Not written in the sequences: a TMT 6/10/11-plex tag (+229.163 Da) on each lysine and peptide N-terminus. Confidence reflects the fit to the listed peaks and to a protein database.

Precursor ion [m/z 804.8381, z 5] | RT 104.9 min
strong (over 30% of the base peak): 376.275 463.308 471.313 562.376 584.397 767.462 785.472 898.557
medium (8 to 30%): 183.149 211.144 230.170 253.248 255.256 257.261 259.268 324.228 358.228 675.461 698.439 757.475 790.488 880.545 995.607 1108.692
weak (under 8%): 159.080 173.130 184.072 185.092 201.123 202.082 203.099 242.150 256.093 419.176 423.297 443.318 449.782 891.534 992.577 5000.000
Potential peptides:
#1 GALLNSLPLLVNSLTSSDEGADSAAVAMTTTDLVSK 90%
Modified residues: only the fixed ones; Formula: C167[13C]8H297N41[15N]2O61S; Theoretical neutral mass: 4019.1390 Da; Error: +3.8 ppm; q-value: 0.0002; From protein: glutamate N-acetyltransferase (KIW84_061833, A0A9D4W3I3); Taxon: Pisum sativum; Measured neutral mass: 4019.154 Da; Stretches of unproven order: G1-A2, L10-T29
Assigned peaks: 173.130 SL-CO internal; 183.149 LP-CO internal; 184.072 NS-H2O internal; 201.123 SL internal; 202.082 NS internal; 211.144 LP internal; 230.170 whole tag; 242.150 AAV internal; 324.228 LPL internal; 358.228 b2; 376.275 y1; 419.176 TTTD internal; 423.297 PLLV internal; 443.318 a3; 463.308 y2; 471.313 b3; 562.376 y3; 584.397 b4; 675.461 y4; 698.439 b5; 757.475 a6; 767.462 b6-H2O; 785.472 b6; 790.488 y5; 880.545 b7-H2O; 891.534 y6; 898.557 b7; 992.577 y7; 995.607 b8; 1108.692 b9

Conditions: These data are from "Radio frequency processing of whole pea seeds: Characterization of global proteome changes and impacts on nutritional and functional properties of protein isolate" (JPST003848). The sample was obtained from Lathyrus oleraceus subsp. oleraceus. Protease: trypsin. Recorded on Q Exactive.